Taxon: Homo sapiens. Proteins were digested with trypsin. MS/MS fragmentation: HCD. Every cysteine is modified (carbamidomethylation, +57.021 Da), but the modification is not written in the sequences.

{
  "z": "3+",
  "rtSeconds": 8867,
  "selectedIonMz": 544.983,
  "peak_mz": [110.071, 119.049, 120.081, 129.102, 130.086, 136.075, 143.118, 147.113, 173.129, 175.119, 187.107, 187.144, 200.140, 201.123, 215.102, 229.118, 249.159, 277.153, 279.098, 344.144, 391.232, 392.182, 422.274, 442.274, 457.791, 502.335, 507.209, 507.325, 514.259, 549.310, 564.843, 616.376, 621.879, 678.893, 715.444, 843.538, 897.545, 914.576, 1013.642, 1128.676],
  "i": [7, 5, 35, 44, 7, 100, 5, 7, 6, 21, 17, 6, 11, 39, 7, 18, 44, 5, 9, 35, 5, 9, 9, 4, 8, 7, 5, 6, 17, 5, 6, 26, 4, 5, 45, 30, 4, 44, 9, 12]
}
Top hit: LYDIDVAKVNTLIR, probability 0.99
Observed mass: 1631.927 Da | Residues the ladder does not order: L1-Y2, T11-I13
Annotation:
imm Y 136.075
y1 175.119
internal-DV-CO 187.107
internal-AK 200.140
internal-DI-CO 201.123
internal-DV 215.102
internal-DI 229.118
a2 249.159
b2 277.153
internal-YD 279.098
internal-DID 344.144
b3 392.182
y7^2+ 422.274
y8^2+ 457.791
y4 502.335
internal-YDID 507.209
y9^2+ 507.325
y10^2+ 564.843
y5 616.376
y12^2+ 678.893
y6 715.444
y7 843.538
y8-NH3 897.545
y8 914.576
y9 1013.642
y10 1128.676